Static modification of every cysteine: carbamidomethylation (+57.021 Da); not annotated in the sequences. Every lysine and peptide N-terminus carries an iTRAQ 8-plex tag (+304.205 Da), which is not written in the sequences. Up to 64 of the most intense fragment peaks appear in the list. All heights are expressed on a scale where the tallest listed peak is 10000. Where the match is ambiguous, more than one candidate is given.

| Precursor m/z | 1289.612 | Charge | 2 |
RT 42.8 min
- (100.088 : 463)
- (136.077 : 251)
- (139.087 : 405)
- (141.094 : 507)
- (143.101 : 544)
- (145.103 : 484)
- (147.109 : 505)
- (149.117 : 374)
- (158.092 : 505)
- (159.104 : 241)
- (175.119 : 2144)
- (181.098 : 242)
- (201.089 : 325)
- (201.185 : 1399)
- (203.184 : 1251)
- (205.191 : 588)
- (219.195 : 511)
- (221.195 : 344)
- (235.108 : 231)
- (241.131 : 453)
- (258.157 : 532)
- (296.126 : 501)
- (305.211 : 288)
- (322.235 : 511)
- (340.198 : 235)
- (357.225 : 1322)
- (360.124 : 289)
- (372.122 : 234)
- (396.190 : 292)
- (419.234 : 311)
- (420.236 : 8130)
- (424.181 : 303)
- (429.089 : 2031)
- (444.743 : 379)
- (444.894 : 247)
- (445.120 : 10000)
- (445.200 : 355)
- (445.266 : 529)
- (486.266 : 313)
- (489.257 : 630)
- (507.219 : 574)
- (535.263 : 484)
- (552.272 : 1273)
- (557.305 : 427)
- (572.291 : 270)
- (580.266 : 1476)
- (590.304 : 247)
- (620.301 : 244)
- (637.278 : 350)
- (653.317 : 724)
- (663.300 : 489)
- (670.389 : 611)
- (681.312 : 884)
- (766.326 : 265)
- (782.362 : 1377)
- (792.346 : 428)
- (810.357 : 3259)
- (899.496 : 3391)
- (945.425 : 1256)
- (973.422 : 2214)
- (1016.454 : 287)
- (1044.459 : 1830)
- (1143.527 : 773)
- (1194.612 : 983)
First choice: DCTEYAVLPM(+15.99)DGATLAEVM(+15.99)R
Match probability: 0.90
Formula: C101[13C]7H176N27[15N]O38S3
Share of listed intensity explained: 54%
Backbone bonds with an ion: 8 of 19
Order taken from the database: L8-M19
Explained peaks:
- (100.088 : 463) = ?
- (136.077 : 251) = Imm-Y
- (139.087 : 405) = ?
- (141.094 : 507) = ?
- (143.101 : 544) = ?
- (145.103 : 484) = ?
- (147.109 : 505) = ?
- (149.117 : 374) = ?
- (158.092 : 505) = y1-NH3
- (159.104 : 241) = ?
- (175.119 : 2144) = y1
- (181.098 : 242) = ?
- (201.089 : 325) = ?
- (201.185 : 1399) = ?
- (203.184 : 1251) = ?
- (205.191 : 588) = ?
- (219.195 : 511) = ?
- (221.195 : 344) = ?
- (235.108 : 231) = ?
- (241.131 : 453) = ?
- (258.157 : 532) = y2-CH4SO
- (296.126 : 501) = ?
- (305.211 : 288) = tag ion
- (322.235 : 511) = ?
- (340.198 : 235) = ?
- (357.225 : 1322) = y3-CH4SO
- (360.124 : 289) = int. PM(+15.99)D
- (372.122 : 234) = ?
- (396.190 : 292) = ?
- (419.234 : 311) = ?
- (420.236 : 8130) = b1
- (424.181 : 303) = ?
- (429.089 : 2031) = ?
- (444.743 : 379) = ?
- (444.894 : 247) = ?
- (445.120 : 10000) = ?
- (445.200 : 355) = ?
- (445.266 : 529) = ?
- (486.266 : 313) = y4-CH4SO
- (489.257 : 630) = ?
- (507.219 : 574) = ?
- (535.263 : 484) = ?
- (552.272 : 1273) = a2
- (557.305 : 427) = y5-CH4SO
- (572.291 : 270) = ?
- (580.266 : 1476) = b2
- (590.304 : 247) = ?
- (620.301 : 244) = ?
- (637.278 : 350) = ?
- (653.317 : 724) = a3
- (663.300 : 489) = b3-H2O
- (670.389 : 611) = y6-CH4SO
- (681.312 : 884) = b3
- (766.326 : 265) = ?
- (782.362 : 1377) = a4
- (792.346 : 428) = b4-H2O
- (810.357 : 3259) = b4
- (899.496 : 3391) = y9-CH4SO
- (945.425 : 1256) = a5
- (973.422 : 2214) = b5
- (1016.454 : 287) = a6
- (1044.459 : 1830) = b6
- (1143.527 : 773) = b7
- (1194.612 : 983) = ?

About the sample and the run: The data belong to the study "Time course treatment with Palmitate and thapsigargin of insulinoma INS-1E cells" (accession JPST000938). The sample originates from Rattus rattus. Sample conditions: material: INS-1E insulinoma cells; strain: INS-1E. Proteins were digested with trypsin. Acquired on LTQ Orbitrap Velos with HCD.